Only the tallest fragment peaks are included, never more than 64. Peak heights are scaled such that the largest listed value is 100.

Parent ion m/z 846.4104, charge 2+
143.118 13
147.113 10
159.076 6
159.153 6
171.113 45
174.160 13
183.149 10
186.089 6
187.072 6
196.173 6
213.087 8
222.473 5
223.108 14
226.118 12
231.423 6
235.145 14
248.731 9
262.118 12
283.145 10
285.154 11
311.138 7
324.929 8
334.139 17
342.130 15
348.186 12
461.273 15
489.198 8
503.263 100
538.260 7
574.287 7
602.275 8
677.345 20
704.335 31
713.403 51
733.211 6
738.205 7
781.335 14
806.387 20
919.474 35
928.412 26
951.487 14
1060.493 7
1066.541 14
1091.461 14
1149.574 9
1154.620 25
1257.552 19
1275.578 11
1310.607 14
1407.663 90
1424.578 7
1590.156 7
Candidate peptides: {"VANPDEFLESELNSK": "99%"}
Elemental formula: C73H114N18O28
Calculated mass: 1690.8050 Da
Precursor mass error: +0.7 ppm
Matched intensity: 41%
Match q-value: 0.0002
Source protein: GPN-loop GTPase 1 (gop-2, P46577)
Species: Caenorhabditis elegans
Order not fixed by the main ion series: V1-A2, D5-E6, S10-E11, N13-S14
Peak assignments: 147.113: y1 +K, 348.186: y3 +NS, 461.273: y4 +L, 677.345: y6 +SE, 806.387: y7 +E, 919.474: y8 +L, 1066.541: y9 +F, 1310.607: y11 +DE, 1407.663: y12 +P, 704.335: y12²⁺, 171.113: b2 +VA, 285.154: b3 +N, 143.118: a2, 342.130: int. PDE, 489.198: int. PDEF

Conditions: Sample from Caenorhabditis elegans. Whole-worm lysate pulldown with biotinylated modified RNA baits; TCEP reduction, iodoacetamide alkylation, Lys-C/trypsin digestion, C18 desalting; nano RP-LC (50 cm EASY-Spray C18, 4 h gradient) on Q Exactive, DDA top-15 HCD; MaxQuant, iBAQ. Experimental condition: material: whole worm lysate, RNA bait pulldown; time: gravid adult; medium: NGM plates with E. coli HB101. Digestion of the proteins employed trypsin. Instrument of acquisition: Q Exactive. Peaks come from MaxQuant's processed lists, in which most multiply charged fragments are given as 1+.